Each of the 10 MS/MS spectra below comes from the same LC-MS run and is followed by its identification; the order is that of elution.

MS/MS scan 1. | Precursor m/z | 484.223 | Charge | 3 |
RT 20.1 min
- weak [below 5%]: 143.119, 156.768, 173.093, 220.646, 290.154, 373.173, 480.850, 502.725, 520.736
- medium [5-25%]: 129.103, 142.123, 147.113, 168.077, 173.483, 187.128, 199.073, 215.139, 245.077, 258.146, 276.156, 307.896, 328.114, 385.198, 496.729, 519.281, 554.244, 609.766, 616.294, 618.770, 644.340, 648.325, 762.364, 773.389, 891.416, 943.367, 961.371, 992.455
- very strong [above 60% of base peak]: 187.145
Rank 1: TIEDTENEKDEK (secure)
Monoisotopic mass: 1449.6471 Da | Share of listed intensity explained: 60% | Order not shown by the fragments: T1-I2, T5-E6, K9-D10
Labelled peaks: 129.103 [y1-H2O+] | 147.113 [y1+] | 187.145 [a2+] | 215.139 [b2+] | 245.077 [int ED] | 258.146 [y2-H2O+] | 276.156 [y2+] | 373.173 [y3-H2O+] | 496.729 [y8++] | 519.281 [y4+] | 554.244 [y9++] | 609.766 [y10-H2O++] | 618.770 [y10++] | 648.325 [y5+] | 762.364 [y6+] | 992.455 [y8+]

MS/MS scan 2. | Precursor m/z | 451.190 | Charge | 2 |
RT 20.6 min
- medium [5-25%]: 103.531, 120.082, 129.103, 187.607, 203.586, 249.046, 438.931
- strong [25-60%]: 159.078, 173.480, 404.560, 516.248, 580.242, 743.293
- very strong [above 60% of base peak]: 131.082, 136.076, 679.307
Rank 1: GTYEEM[Oxidation]R (probable)
Monoisotopic mass: 900.3647 Da | Share of listed intensity explained: 60% | Order not shown by the fragments: G1-T2, E4-R7
Labelled peaks: 131.082 [a2+] | 136.076 [Imm-Y] | 159.078 [b2+] | 580.242 [y4+] | 679.307 [y5-CH4SO+] | 743.293 [y5+]

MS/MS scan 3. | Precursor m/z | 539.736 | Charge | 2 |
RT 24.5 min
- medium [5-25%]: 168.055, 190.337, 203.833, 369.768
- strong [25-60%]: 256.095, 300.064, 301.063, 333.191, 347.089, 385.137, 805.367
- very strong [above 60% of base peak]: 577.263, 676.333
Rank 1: DGTEVEDTGR (probable)
Monoisotopic mass: 1077.4574 Da | Share of listed intensity explained: 61% | Order not shown by the fragments: D1-T3, E6-D7, T8-R10
Labelled peaks: 256.095 [b3-H2O+] | 333.191 [y3+] | 385.137 [b4-H2O+] | 577.263 [y5+] | 676.333 [y6+] | 805.367 [y7+]

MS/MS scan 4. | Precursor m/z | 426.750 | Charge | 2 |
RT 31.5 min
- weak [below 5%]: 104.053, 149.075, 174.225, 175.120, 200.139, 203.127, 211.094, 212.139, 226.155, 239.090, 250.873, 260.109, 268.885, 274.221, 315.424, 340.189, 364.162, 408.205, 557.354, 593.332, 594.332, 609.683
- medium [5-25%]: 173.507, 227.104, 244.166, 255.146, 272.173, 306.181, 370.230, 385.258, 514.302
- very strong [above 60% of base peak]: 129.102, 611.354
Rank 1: [Acetyl]-AKPELPR (secure)
Monoisotopic mass: 851.4865 Da | Share of listed intensity explained: 52% | Order not shown by the fragments: none
Labelled peaks: 175.120 [y1+] | 226.155 [int KP] | 227.104 [int PE] | 255.146 [y2-NH3+] | 272.173 [y2+] | 306.181 [y5++] | 340.189 [int PEL] | 370.230 [y6++] | 385.258 [y3+] | 514.302 [y4+] | 594.332 [y5-NH3+] | 611.354 [y5+]

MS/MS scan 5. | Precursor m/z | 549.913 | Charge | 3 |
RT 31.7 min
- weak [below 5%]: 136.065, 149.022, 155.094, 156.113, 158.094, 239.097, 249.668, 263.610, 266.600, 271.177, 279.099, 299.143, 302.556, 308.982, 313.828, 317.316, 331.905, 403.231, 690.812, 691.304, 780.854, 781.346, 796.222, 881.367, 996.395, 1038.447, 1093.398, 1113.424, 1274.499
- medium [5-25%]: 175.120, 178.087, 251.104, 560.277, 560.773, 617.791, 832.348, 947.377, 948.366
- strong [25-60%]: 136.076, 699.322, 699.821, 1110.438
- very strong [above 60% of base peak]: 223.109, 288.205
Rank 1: SYYDTSREENDIR (secure)
Monoisotopic mass: 1646.7172 Da | Share of listed intensity explained: 78% | Order not shown by the fragments: T5-N10
Labelled peaks: 136.076 [Imm-Y] | 158.094 [y1-NH3+] | 175.120 [y1+] | 223.109 [a2+] | 251.104 [b2+] | 271.177 [y2-NH3+] | 279.099 [int YD] | 288.205 [y2+] | 403.231 [y3+] | 560.277 [y9++] | 560.773 [y9++ 13C] | 617.791 [y10++] | 690.812 [y11-NH3++] | 699.322 [y11++] | 699.821 [y11++ 13C] | 780.854 [y12++]

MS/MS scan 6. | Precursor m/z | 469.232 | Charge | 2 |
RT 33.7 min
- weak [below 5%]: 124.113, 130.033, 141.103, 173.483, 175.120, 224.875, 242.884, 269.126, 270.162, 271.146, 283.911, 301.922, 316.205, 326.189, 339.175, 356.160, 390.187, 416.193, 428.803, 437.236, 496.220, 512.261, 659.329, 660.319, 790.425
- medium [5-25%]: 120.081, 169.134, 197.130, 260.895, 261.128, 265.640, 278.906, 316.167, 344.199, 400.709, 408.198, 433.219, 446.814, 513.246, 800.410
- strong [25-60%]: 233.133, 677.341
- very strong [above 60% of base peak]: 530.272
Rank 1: M[Oxidation]LFPGNSR (secure)
Monoisotopic mass: 936.4487 Da | Share of listed intensity explained: 71% | Order not shown by the fragments: G5-S7
Labelled peaks: 120.081 [Imm-F] | 175.120 [y1+] | 197.130 [b2-CH4SO+] | 233.133 [a2+] | 261.128 [b2+] | 265.640 [y5++] | 269.126 [int PGN] | 339.175 [y6++] | 344.199 [b3-CH4SO+] | 356.160 [int PGNS] | 390.187 [b3-H2O+] | 408.198 [b3+] | 416.193 [y4-NH3+] | 433.219 [y4+] | 437.236 [p-CH4SO++] | 512.261 [y5-H2O+] | 513.246 [y5-NH3+] | 530.272 [y5+] | 659.329 [y6-H2O+] | 660.319 [y6-NH3+] | 677.341 [y6+] | 790.425 [y7+]

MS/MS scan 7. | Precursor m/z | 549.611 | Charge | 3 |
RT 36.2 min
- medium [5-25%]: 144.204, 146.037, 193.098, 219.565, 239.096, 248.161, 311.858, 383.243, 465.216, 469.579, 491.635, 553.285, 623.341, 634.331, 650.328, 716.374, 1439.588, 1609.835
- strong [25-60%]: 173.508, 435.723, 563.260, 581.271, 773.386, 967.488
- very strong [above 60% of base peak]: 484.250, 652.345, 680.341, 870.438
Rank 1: SRYSSVPPGYFASTK (probable)
Monoisotopic mass: 1645.8100 Da | Share of listed intensity explained: 74% | Order not shown by the fragments: S1-S5, G9-S13, T14-K15
Labelled peaks: 248.161 [y2+] | 435.723 [y8++] | 465.216 [int PGYF] | 484.250 [y9++] | 563.260 [b5-H2O+] | 581.271 [b5+] | 652.345 [a6+] | 680.341 [b6+] | 773.386 [y7+] | 870.438 [y8+] | 967.488 [y9+]

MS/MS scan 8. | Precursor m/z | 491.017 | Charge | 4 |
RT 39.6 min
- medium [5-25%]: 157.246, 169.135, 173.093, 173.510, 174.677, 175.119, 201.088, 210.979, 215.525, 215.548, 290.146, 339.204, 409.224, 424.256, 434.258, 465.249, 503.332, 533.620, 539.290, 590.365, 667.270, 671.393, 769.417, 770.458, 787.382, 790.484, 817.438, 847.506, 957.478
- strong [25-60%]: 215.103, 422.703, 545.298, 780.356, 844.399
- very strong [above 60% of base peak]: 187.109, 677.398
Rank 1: DVIPGRYPSEGLSSSLKR (probable)
Monoisotopic mass: 1960.0378 Da | Share of listed intensity explained: 55% | Order not shown by the fragments: D1-V2, P4-E10, S15-K17
Labelled peaks: 175.119 [y1+] | 187.109 [a2+] | 215.103 [b2+] | 339.204 [y6++] | 409.224 [y15++++] | 424.256 [y8++] | 503.332 [y4+] | 545.298 [y15+++] | 590.365 [y5+] | 677.398 [y6+] | 790.484 [y7+] | 817.438 [y15++] | 847.506 [y8+]

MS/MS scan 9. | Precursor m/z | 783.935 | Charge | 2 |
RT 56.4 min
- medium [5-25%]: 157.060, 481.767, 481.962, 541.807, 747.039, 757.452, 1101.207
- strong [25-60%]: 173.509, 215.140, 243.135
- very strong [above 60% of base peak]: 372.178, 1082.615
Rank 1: IEEIPEVPLVVSDK (probable)
Monoisotopic mass: 1565.8552 Da | Share of listed intensity explained: 71% | Order not shown by the fragments: I1-E2, P5-V7, P8-K14
Labelled peaks: 215.140 [a2+] | 243.135 [b2+] | 372.178 [b3+] | 541.807 [y10++] | 757.452 [y7+] | 1082.615 [y10+]

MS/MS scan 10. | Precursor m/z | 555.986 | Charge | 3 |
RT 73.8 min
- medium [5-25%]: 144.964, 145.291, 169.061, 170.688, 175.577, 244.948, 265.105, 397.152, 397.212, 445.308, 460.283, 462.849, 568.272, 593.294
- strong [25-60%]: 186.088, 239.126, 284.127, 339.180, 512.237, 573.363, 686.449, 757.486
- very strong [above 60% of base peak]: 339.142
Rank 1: ANVPDAIDIALLELAK (probable)
Monoisotopic mass: 1664.9349 Da | Share of listed intensity explained: 53% | Order not shown by the fragments: A1-N2, V3-A6, I7-I9, E13-K16
Labelled peaks: 169.061 [b2-NH3+] | 186.088 [b2+] | 284.127 [int PDA] | 397.212 [int PDAI] | 460.283 [y4+] | 512.237 [int PDAID] | 568.272 [b6+] | 573.363 [y5+] | 686.449 [y6+] | 757.486 [y7+]

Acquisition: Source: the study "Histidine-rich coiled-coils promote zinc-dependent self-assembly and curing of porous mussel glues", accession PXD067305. Sample origin: Mytilus edulis. The proteins were cleaved with trypsin. Note that the instrument was Orbitrap Fusion.